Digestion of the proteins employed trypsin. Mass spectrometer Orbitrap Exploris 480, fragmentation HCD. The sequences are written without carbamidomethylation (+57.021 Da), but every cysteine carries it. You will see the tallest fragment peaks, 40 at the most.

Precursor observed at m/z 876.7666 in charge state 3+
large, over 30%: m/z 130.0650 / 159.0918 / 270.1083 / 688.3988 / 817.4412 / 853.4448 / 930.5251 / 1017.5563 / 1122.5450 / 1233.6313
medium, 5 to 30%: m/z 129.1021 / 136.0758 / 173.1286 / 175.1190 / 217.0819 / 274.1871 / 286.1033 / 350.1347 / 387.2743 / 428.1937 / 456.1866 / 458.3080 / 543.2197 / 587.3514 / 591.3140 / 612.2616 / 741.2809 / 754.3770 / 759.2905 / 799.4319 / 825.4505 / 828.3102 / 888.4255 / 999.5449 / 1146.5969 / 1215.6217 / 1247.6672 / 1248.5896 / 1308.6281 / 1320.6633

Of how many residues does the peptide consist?
A total of 23 residues.

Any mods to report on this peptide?
No.

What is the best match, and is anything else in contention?
KLYGEYVPGDWSSESLETEAIVR
Confidence in the match: 99%

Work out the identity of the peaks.
136.0758 (imm. Y), 159.0918 (imm. W), 175.1190 (y1), 217.0819 (int SE), 270.1083 (int PGD), 274.1871 (y2), 350.1347 (int YGE), 387.2743 (y3), 456.1866 (int PGDW), 458.3080 (y4), 543.2197 (int PGDWS), 587.3514 (y5), 591.3140 (b5), 688.3988 (y6), 754.3770 (b6), 799.4319 (y7-H2O), 817.4412 (y7), 825.4505 (a7), 853.4448 (b7), 888.4255 (y16++), 930.5251 (y8), 999.5449 (y9-H2O), 1017.5563 (y9), 1122.5450 (b10), 1146.5969 (y10), 1215.6217 (y11-H2O), 1233.6313 (y11), 1308.6281 (b11), 1320.6633 (y12)

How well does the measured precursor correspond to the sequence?
Calculation gives m/z 876.7658, hence an error of +0.9 ppm.

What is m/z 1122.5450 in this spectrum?
The ion b10 gives the peak at m/z 1122.5450; it corresponds to the first 10 residues (KLYGEYVPGD), charge 1+.

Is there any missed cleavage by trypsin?
The count is 1, after K1.